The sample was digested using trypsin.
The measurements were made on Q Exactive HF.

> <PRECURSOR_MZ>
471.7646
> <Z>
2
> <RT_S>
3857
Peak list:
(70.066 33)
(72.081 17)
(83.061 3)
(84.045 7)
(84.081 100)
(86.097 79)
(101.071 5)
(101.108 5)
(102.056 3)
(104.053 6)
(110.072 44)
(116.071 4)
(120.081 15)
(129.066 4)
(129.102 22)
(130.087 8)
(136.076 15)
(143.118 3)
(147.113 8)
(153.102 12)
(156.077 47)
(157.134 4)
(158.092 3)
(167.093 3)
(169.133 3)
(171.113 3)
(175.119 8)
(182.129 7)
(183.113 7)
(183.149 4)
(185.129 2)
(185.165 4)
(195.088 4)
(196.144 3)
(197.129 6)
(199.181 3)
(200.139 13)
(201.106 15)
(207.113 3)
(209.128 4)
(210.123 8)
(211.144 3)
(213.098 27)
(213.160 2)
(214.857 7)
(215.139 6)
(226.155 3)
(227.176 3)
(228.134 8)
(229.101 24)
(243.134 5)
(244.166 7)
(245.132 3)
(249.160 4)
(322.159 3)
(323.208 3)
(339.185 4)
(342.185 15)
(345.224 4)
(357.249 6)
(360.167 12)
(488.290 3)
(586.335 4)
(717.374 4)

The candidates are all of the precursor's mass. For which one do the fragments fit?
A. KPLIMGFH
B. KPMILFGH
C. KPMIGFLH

KPMILFGH (B).

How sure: confident
Fragment assignments:
  70.066 imm. P
  84.081 imm. K-NH3
  86.097 imm. L/I
  101.108 a1
  104.053 imm. M
  110.072 imm. H
  120.081 imm. F
  156.077 y1
  195.088 y2-H2O
  199.181 int(IL-CO)
  201.106 int(PM-CO)
  209.128 b2-NH3
  213.098 y2
  226.155 b2
  227.176 int(IL)
  229.101 int(PM)
  245.132 int(MI)
  339.185 b3-H2O
  342.185 int(PMI)
  360.167 y3
  586.335 y5
  717.374 y6